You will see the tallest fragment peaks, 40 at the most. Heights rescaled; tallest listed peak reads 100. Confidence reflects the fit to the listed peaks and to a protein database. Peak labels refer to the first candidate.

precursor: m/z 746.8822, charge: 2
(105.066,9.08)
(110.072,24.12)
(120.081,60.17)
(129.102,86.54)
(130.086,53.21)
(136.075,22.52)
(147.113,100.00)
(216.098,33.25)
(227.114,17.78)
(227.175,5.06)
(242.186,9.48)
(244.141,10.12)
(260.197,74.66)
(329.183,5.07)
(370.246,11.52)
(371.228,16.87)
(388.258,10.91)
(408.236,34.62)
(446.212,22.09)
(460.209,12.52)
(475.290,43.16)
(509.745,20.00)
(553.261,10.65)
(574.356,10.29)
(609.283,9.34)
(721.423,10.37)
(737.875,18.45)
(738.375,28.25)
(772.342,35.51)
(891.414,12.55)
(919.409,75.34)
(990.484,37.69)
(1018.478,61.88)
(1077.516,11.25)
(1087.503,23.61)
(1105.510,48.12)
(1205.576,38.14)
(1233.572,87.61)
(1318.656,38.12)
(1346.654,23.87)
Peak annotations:
- 120.081: immonium F
- 129.102: y1-H2O+
- 130.086: y1-NH3+
- 136.075: immonium Y
- 147.113: y1+
- 216.098: int. SQ
- 227.114: b2-NH3+
- 242.186: y2-H2O+
- 244.141: b2+
- 260.197: y2+
- 329.183: int. SQL
- 370.246: y3-H2O+
- 371.228: y3-NH3+
- 388.258: y3+
- 460.209: b6++
- 475.290: y4+
- 509.745: b7++
- 553.261: b8++
- 574.356: y5+
- 609.283: b4+
- 721.423: y6+
- 737.875: p-H2O++
- 738.375: p-NH3++
- 772.342: b5+
- 891.414: a6+
- 919.409: b6+
- 990.484: a7+
- 1018.478: b7+
- 1077.516: a8+
- 1087.503: b8-H2O+
- 1105.510: b8+
- 1205.576: a9+
- 1233.572: b9+
- 1318.656: a10+
- 1346.654: b10+
Top candidate: SRFW[+31.9898]YFVSQLK (very likely, 90%)
Modified residues: dioxidation on W4
Formula: C72H101N17O18
Monoisotopic mass: 1491.7510 Da
Precursor mass error: -0.8 ppm
Share of listed intensity explained: 92%
Protein's organism: Mus musculus
Observed mass: 1491.750 Da
Order taken from the database: S1-R2, F3-W4

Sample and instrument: Sample source (organism): Mus musculus. Sample conditions: material: macrophages; treatment: interleukin-4; extract: K-ε-GG ubiquitin remnant peptide enrichment. Proteins were digested with trypsin. Fragment spectra were generated by HCD and measured on Q Exactive.